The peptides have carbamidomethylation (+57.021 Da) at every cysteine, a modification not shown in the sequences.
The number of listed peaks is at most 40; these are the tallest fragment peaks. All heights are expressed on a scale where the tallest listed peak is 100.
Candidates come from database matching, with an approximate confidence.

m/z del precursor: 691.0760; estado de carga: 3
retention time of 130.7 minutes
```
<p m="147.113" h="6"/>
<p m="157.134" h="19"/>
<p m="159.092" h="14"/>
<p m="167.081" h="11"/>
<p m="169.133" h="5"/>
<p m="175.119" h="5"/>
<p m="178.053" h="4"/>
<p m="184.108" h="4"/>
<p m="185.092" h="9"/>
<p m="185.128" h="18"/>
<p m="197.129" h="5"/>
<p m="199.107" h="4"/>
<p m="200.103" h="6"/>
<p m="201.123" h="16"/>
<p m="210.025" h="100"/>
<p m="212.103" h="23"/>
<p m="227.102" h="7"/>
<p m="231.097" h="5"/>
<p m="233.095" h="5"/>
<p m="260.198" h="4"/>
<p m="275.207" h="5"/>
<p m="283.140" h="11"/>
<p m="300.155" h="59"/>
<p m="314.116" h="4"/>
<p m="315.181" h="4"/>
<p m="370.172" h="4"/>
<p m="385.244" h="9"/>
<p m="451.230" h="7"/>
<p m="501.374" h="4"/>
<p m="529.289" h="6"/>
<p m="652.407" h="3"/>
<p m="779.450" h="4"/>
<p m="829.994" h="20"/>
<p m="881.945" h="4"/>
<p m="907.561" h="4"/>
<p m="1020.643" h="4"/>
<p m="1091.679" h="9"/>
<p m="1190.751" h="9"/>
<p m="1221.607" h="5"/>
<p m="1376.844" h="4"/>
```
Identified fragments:
mz,ion
147.113,y1
260.198,y2
501.374,y4
907.561,y7
1020.643,y8
1091.679,y9
1190.751,y10
1376.844,y12
829.994,y15++
185.128,b2
300.155,b3
157.134,a2
283.140,int PNA
370.172,int PNAS
Putative peptide: LADIPNASVVALYKDLKLK
Est. probability: 0.99
Mods: none | Theoretical neutral mass: 2070.2089 Da | Precursor error: -1.3 ppm | Matched intensity: 39% | Bond coverage: 11 of 18 | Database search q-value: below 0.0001 | Species: Leishmania tarentolae | Measured neutral mass: 2070.206 Da | Order not shown by the fragments: L1-A2, P5-A7, S8-V9, Y13-D15, L16-K17

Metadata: The study's record names Leishmania tarentolae and Trypanosoma cruzi cruzi. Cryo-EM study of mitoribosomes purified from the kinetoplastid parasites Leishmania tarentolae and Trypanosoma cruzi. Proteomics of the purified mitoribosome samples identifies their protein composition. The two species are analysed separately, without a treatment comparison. Digestion enzyme: trypsin. Spectra from Q Exactive, fragmentation method HCD.